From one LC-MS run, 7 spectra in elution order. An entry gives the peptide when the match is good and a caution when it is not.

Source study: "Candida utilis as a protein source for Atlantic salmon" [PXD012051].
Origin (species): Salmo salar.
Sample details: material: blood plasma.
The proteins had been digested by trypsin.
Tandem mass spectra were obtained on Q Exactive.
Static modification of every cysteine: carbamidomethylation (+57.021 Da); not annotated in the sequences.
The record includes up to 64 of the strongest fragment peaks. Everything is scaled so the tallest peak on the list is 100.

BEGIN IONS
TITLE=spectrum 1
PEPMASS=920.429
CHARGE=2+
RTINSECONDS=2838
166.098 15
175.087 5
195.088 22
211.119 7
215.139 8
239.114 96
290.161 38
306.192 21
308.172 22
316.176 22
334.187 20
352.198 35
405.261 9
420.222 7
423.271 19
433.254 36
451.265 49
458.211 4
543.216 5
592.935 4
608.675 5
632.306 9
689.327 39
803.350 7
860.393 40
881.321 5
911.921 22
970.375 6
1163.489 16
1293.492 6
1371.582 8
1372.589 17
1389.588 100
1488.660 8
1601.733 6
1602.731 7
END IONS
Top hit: HTIVPESTDGNGPDW(ox)AK
ID confidence: moderate, 70%
Peak assignments: a(2) 211.119, int(TI) 215.139, b(2) 239.114, b(3)-H2O 334.187, b(3) 352.198, y(3) 420.222, a(4) 423.271, b(4)-H2O 433.254, b(4) 451.265, y(5) 632.306, y(6) 689.327, b(15)-NH3 2+ 803.350, y(8) 860.393, precursor-NH3 2+ 911.921, y(11) 1163.489, y(13)-H2O 1371.582, y(13) 1389.588, y(14) 1488.660, y(15) 1601.733, y(15) iso1 1602.731

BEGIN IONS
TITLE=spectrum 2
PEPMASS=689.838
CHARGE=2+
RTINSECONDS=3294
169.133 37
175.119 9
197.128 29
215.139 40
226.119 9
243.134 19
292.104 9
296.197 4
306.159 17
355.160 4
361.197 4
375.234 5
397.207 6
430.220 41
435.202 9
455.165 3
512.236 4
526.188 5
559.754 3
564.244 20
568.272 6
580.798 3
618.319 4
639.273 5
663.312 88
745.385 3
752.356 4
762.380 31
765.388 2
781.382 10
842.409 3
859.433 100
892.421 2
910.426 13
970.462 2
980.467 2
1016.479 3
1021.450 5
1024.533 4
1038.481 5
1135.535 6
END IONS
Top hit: ELPQEYQDSIR with an M+1 precursor
ID confidence: very high, 99%
Peak assignments: y(1) 175.119, a(2) 215.139, b(2) 243.134, int(PQE) 355.160, y(3) 375.234, y(9)-NH3 2+ 559.754, y(9) 2+ 568.272, y(5) 618.319, y(6) 781.382, y(7)-H2O 892.421, y(7) 910.426, y(8)-NH3 1021.450, y(8) 1038.481, y(9) 1135.535

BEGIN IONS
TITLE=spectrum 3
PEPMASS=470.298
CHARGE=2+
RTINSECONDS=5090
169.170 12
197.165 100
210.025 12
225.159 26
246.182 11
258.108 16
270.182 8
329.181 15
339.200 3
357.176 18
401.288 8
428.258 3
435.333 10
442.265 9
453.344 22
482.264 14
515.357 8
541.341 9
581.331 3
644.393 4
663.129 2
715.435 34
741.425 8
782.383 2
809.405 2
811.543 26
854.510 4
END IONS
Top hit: (+26)-VVAEGVLVK
ID confidence: high, 85%
Peak assignments: a(2) 197.165, b(2) 225.159, y(2) 246.182, int(AEG) 258.108, int(GVL) 270.182, int(VAEG) 357.176, b(5) 482.264, y(5) 515.357, b(6) 581.331, y(6) 644.393, y(7) 715.435

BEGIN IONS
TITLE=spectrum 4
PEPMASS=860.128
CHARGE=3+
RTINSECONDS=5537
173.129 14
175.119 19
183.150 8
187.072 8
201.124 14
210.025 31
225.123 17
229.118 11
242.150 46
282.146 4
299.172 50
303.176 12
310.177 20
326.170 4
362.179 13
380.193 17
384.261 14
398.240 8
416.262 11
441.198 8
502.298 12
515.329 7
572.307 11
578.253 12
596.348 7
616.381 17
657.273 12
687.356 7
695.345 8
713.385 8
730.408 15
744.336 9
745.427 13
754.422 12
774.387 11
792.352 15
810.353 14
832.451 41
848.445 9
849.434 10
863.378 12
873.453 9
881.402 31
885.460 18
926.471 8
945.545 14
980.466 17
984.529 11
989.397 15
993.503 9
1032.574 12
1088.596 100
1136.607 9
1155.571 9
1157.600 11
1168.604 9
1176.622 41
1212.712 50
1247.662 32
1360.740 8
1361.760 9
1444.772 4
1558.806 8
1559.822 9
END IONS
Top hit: IQGIVDVTKDM(ox)IASGSLSETVIQR with an M+2 precursor
ID confidence: very high, 98%
Peak assignments: y(1) 175.119, b(2)-NH3 225.123, b(2) 242.150, b(3)-NH3 282.146, b(3) 299.172, y(2) 303.176, int(QGIV) 398.240, y(3) 416.262, y(4) 515.329, y(5) 616.381, y(6) 745.427, y(7) 832.451, y(17) 2+ 926.471, y(8) 945.545, y(9) 1032.574, y(11) 1176.622, y(12) 1247.662, y(13) 1360.740, y(15)-CH4SO 1558.806, y(15)-CH4SO iso1 1559.822

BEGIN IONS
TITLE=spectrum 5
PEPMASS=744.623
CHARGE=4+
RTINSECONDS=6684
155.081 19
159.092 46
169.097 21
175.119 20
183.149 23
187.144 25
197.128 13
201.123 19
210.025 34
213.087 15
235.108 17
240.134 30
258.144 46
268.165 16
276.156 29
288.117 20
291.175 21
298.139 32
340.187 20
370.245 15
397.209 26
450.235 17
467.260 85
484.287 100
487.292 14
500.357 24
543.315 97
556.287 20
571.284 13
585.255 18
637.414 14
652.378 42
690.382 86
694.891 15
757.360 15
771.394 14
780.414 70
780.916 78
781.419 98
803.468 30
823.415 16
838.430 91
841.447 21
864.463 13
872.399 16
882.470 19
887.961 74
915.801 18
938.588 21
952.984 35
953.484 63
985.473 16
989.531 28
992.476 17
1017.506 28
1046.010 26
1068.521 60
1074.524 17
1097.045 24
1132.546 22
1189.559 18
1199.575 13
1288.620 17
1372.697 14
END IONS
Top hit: KQLNPAETGEMVDGDRLEWLFGPLEK with an M+3 precursor
ID confidence: very high, 99%
Peak assignments: int(GP) 155.081, imm. W 159.092, int(PA) 169.097, b(2)-NH3 240.134, y(2)-H2O 258.144, int(GPL) 268.165, y(2) 276.156, int(ETG) 288.117, b(5) 2+ 291.175, int(PAE) 298.139, int(PLE) 340.187, b(3) 370.245, int(GPLE) 397.209, b(4)-NH3 467.260, b(4) 484.287, y(5) 543.315, int(PAETGE) 585.255, b(6) 652.378, y(6) 690.382, y(13) 2+ 780.414, y(13) 2+ iso1 780.916, b(7) 781.419, y(7) 803.468, b(8)-H2O 864.463, b(8) 882.470, y(16) 2+ 952.984, y(16) 2+ iso1 953.484, b(18) 2+ 992.476, y(17) 2+ 1017.506, y(18) 2+ 1046.010, b(10) 1068.521, b(11) 1199.575

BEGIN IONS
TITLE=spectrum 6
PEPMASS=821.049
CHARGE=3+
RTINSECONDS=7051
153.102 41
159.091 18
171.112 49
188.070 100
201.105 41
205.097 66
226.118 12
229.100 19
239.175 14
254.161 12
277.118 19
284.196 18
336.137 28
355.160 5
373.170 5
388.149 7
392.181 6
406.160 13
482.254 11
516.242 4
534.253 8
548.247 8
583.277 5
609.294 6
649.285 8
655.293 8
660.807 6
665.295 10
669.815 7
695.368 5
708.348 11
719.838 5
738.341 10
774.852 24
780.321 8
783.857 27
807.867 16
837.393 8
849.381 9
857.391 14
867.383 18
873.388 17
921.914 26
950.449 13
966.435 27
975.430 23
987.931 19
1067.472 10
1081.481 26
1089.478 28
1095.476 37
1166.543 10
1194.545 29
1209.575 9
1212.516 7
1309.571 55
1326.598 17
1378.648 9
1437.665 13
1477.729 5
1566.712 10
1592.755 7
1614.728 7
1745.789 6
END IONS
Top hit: GLLPMPRPEEEEVDKEFEMW
ID confidence: high, 90%
Peak assignments: b(2)-H2O 153.102, imm. W 159.091, b(2) 171.112, y(1) 205.097, b(3) 284.196, y(2) 336.137, int(DKE-H2O) 355.160, int(DKE) 373.170, int(EFE-H2O) 388.149, int(EFE) 406.160, int(PMPR) 482.254, int(KEFE) 534.253, int(PRPEE) 609.294, int(PMPRPE) 708.348, int(PRPEEE) 738.341, y(15) 2+ 975.430, y(17) 2+ 1089.478, y(9) 1212.516, b(13) 1477.729, b(14) 1592.755

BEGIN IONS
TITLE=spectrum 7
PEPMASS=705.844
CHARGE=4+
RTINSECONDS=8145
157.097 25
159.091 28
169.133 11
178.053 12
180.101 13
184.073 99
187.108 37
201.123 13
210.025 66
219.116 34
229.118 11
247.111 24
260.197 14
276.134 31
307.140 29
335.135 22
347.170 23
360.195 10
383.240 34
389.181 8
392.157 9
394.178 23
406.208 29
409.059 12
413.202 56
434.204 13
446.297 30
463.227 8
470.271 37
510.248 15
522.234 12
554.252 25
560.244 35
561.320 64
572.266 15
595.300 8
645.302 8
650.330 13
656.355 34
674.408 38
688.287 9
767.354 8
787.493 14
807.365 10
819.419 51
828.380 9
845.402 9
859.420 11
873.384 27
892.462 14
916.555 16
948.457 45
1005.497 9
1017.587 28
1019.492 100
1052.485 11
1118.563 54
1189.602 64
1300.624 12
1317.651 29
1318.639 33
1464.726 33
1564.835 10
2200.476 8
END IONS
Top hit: VGGGYGSTQSTIM(ox)VFQAVAEYWSHVK with an M+2 precursor
ID confidence: very high, 98%
Peak assignments: b(2) 157.097, imm. W 159.091, int(GGGY) 335.135, int(FQA) 347.170, int(IM(ox)V) 360.195, y(3) 383.240, int(M(ox)VF) 394.178, a(5) 406.208, b(5) 434.204, y(4) 470.271, y(8) 2+ 510.248, int(M(ox)VFQ) 522.234, b(7)-H2O 560.244, y(10) 2+ 595.300, y(11)-H2O 2+ 650.330, y(5) 656.355, b(9) 807.365, y(6) 819.419, y(7) 948.457, y(8) 1019.492, y(9) 1118.563, y(10) 1189.602, y(11)-NH3 1300.624, y(11) 1317.651, y(12) 1464.726